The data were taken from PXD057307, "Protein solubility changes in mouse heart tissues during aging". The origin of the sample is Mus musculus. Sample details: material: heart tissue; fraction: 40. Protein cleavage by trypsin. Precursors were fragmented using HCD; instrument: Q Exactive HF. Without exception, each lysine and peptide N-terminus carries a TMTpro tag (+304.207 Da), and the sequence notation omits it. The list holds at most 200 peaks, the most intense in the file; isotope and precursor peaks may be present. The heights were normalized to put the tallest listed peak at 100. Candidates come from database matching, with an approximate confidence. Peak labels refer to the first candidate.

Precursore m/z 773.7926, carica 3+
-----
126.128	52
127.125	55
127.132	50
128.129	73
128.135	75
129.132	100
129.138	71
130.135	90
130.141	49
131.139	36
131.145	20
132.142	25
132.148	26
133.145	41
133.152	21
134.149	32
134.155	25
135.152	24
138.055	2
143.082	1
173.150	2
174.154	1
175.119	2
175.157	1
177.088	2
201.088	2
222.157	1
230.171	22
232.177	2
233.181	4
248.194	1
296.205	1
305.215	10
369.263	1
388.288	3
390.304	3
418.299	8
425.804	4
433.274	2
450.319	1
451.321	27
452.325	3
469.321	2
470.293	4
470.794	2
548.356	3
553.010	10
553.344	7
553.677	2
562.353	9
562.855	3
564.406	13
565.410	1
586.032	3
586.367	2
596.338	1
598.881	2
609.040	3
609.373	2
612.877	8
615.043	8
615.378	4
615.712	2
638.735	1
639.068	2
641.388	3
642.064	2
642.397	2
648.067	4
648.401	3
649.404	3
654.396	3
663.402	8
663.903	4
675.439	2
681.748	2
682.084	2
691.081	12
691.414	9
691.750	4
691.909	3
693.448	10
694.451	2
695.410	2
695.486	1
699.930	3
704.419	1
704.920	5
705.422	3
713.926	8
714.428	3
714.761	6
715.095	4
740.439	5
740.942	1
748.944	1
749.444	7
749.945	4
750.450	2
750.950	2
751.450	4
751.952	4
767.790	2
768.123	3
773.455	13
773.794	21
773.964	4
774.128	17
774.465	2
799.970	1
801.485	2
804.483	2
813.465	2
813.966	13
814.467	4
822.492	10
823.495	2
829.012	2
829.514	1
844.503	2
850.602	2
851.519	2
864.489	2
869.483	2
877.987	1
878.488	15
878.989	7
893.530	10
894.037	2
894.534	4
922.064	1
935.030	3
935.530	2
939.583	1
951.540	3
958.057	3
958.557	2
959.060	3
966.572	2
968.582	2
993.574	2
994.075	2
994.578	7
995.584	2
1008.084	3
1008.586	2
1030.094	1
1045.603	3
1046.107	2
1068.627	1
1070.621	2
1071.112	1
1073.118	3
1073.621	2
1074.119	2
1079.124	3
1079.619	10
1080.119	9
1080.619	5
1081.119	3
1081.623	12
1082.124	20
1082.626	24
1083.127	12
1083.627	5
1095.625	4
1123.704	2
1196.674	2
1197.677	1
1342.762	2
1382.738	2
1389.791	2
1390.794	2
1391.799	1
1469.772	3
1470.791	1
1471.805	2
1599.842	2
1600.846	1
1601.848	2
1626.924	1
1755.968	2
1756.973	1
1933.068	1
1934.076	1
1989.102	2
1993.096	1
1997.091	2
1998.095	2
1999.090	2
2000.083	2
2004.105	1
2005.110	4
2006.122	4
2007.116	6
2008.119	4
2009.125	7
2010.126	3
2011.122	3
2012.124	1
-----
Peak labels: 451.32 = y1 +K, 564.41 = y2 +I, 693.45 = y3 +E, 822.49 = y4 +E, 893.53 = y5 +A, 994.58 = y6 +T, 1095.63 = y7 +T, 1196.67 = y8 +T, 1382.74 = y10 +GE, 1469.77 = y11 +S, 951.54 = y12 2+ +K, 418.30 = b1 +L, 850.60 = b2 +K, 425.80 = b2 2+, 469.32 = b3 2+ +S, 1123.70 = b5 +GE, 562.35 = b5 2+, 612.88 = b6 2+ +T, 663.40 = b7 2+ +T, 713.93 = b8 2+ +T, 749.44 = b9 2+ +A, 1626.92 = b10 +E, 813.97 = b10 2+, 1755.97 = b11 +E, 878.49 = b11 2+, 935.03 = b12 2+ +I, 675.44 = y3-H2O, 804.48 = y4-H2O, 654.40 = b7-H2O 2+, 704.92 = b8-H2O 2+, 740.44 = b9-H2O 2+, 869.48 = b11-H2O 2+, 390.30 = a1, 767.79 = precursor-H2O 3+, 768.12 = precursor-NH3 3+, 773.79 = precursor 3+, 201.09 = AE internal, 305.22 = tag ion, 126.13 = tag reporter, 127.13 = tag reporter, 127.13 = tag reporter, 128.13 = tag reporter, 128.14 = tag reporter, 129.13 = tag reporter, 129.14 = tag reporter, 130.14 = tag reporter, 130.14 = tag reporter, 131.14 = tag reporter, 131.15 = tag reporter, 132.14 = tag reporter, 132.15 = tag reporter, 133.15 = tag reporter, 133.15 = tag reporter, 134.15 = tag reporter, 134.16 = tag reporter, 135.15 = tag reporter, 452.33 = y1 isotope, 562.86 = b5 2+ isotope, 565.41 = y2 isotope, 663.90 = b7 2+ isotope, 694.45 = y3 isotope, 705.42 = b8-H2O 2+ isotope, 714.43 = b8 2+ isotope, 740.94 = b9-H2O 2+ isotope, 749.95 = b9 2+ isotope, 750.45 = b9 2+ 2nd isotope, 750.95 = b9 2+ 3rd isotope, 774.13 = precursor 3+ isotope, 774.47 = precursor 3+ 2nd isotope, 814.47 = b10 2+ isotope, 823.50 = y4 isotope, 878.99 = b11 2+ isotope, 894.53 = y5 isotope, 935.53 = b12 2+ isotope, 995.58 = y6 isotope, 1197.68 = y8 isotope, 1756.97 = b11 isotope
Top candidate: LKSGETTTAEEIK
Chance of being right: 0.99
Modified residues: only the fixed ones; Chemical formula: C83[13C]21H178N18[15N]6O33; Mass error: +1.9 ppm; Explained intensity: 74%; Backbone bonds with an ion: 11 of 12; From protein: Medium-chain acyl-CoA ligase ACSF2, mitochondrial (Acsf2, Q8VCW8); Measured neutral mass: 2318.356 Da; Residues whose order the peaks leave open: G4-E5